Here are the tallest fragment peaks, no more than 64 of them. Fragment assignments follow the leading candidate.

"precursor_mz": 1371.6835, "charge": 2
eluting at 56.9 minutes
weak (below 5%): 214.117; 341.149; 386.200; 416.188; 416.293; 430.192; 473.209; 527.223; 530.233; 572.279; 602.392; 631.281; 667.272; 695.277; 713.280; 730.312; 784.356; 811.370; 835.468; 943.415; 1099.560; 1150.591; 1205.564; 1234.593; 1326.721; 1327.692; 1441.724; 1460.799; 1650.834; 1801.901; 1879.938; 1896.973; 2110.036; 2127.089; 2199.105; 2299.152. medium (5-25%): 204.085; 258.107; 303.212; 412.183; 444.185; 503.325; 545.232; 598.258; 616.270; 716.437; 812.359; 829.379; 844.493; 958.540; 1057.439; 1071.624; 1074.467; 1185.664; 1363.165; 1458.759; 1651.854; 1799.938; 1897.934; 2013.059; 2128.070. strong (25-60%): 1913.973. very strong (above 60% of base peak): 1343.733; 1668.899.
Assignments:
m/z 1668.899: y16
m/z 1343.733: y13
m/z 1913.973: y18
m/z 829.379: b8
m/z 1799.938: y17
m/z 1458.759: y14
m/z 958.540: y9
m/z 1651.854: y16-NH3
m/z 1074.467: b10
m/z 598.258: b6-H2O
m/z 503.325: y4
m/z 444.185: b4
m/z 303.212: y2
m/z 258.107: b3
m/z 1363.165: precursor-NH3++
m/z 812.359: b8-NH3
m/z 1185.664: y11
m/z 844.493: y8
m/z 545.232: b5
m/z 716.437: y6
m/z 616.270: b6
m/z 1071.624: y10
m/z 1057.439: b10-NH3
m/z 2013.059: y19
m/z 2127.089: y20
m/z 811.370: b8-H2O
m/z 730.312: b7
m/z 2299.152: y22
m/z 1896.973: y18-NH3
m/z 2110.036: y20-NH3
m/z 473.209: internal WTAN
m/z 602.392: y5
m/z 527.223: b5-H2O
m/z 1326.721: y13-NH3
m/z 416.293: y3
m/z 1441.724: y14-NH3
m/z 416.188: a4
m/z 713.280: b7-NH3
m/z 214.117: internal NV
m/z 386.200: internal TANV
m/z 943.415: b9
m/z 1099.560: y21++
Best hit: DAAWTANVNMPIDGTNINGANVSIKR - 99%
PTMs: none; Molecular formula: C116H188N36O39S; Calculated mass: 2741.3555 Da; Error: -1.1 ppm; Matched intensity: 85%; Bonds covered: 19 of 25; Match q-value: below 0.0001

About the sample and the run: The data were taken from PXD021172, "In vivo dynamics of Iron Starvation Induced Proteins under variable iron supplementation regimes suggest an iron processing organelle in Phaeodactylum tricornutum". organism=Phaeodactylum tricornutum. Sample details: material: cells. Enzyme used for proteolysis: trypsin. Mass spectrometer: Q Exactive Plus.